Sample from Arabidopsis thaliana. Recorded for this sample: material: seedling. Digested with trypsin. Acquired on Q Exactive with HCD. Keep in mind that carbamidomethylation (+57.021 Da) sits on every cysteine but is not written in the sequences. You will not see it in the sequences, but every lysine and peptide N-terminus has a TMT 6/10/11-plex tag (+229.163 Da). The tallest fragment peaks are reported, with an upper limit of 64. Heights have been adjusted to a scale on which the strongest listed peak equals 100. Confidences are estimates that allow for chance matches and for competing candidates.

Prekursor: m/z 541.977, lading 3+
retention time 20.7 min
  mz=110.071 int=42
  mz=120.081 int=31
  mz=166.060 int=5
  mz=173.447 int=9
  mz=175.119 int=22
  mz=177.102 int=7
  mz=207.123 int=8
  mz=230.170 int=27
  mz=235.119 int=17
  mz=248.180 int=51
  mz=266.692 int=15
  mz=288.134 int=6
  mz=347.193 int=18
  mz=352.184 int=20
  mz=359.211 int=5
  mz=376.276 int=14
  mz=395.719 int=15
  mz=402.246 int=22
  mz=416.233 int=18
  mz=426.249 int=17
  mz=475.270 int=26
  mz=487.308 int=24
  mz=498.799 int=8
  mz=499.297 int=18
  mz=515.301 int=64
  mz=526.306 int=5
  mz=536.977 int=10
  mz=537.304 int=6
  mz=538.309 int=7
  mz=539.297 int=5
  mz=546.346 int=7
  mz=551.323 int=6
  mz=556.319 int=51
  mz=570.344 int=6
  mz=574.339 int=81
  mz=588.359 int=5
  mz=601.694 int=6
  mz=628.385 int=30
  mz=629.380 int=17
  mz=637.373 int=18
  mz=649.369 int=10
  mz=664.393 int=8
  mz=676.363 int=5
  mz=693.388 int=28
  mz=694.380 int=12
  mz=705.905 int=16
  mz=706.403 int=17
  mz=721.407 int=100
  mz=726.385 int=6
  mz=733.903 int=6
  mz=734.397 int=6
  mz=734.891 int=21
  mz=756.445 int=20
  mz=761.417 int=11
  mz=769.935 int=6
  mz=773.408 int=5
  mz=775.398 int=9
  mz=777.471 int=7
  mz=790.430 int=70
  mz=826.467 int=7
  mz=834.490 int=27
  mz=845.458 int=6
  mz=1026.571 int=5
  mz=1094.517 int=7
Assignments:
y1 175.119
y4 402.246
y5 499.297
y6 556.319
y7^2 347.193
y8 790.430
y8^2 395.719
b3 475.270
b4 574.339
b5 721.407
b6 834.490
y6-NH3 539.297
y8-NH3 773.408
a4 546.346
int(PH-CO) 207.123
int(PH) 235.119
imm(H) 110.071
imm(F) 120.081
tag ion 230.170
Shortlist:
* SSAVFIPHGPGAVR [99%]
Modifications: only the fixed ones | Theoretical neutral mass: 1622.9096 Da | Matched intensity: 50% | Bonds covered: 9 of 13 | Observed mass: 1622.909 Da